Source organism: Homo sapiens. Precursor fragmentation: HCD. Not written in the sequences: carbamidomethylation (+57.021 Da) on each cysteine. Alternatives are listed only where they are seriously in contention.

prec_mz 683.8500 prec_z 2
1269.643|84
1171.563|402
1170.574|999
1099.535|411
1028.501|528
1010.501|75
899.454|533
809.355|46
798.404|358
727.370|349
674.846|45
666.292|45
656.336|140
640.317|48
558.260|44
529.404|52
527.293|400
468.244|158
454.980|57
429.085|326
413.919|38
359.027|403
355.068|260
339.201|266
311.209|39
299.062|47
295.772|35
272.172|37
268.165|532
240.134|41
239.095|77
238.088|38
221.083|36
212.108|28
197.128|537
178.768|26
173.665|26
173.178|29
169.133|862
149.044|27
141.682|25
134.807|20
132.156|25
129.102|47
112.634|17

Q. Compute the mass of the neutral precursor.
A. A neutral mass of 1365.685 Da follows from (m/z − 1.00728) × 2.

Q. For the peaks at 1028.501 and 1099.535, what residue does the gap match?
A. Spacing 71.034 -> alanine (A), residue mass 71.037.

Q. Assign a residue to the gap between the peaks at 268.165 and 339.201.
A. A difference of 71.036 is observed; it matches alanine (A), residue mass 71.037.

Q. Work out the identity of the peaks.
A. 272.172 [y2 +PR], 527.293 [y5 +GPT], 656.336 [y6 +Q[Deamidated]], 727.370 [y7 +A], 798.404 [y8 +A], 899.454 [y9 +T], 1028.501 [y10 +E], 1099.535 [y11 +A], 1170.574 [y12 +A], 1269.643 [y13 +V], 197.128 [b2 +PV], 268.165 [b3 +A], 339.201 [b4 +A], 468.244 [b5 +E], 1010.501 [y10-H2O], 169.133 [a2], 311.209 [a4], 674.846 [p-H2O^2+]

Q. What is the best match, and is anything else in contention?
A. PVAAETAAQ[Deamidated]GPTPR
Probability correct: 99%
Runners-up: none in contention

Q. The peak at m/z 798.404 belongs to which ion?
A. Peak at m/z 798.404, assigned y8: the last 8 residues (AAQGPTPR), charge 1+.

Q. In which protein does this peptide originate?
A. Acyl-CoA (8-3)-desaturase (FADS1, O60427), residues 5 to 18.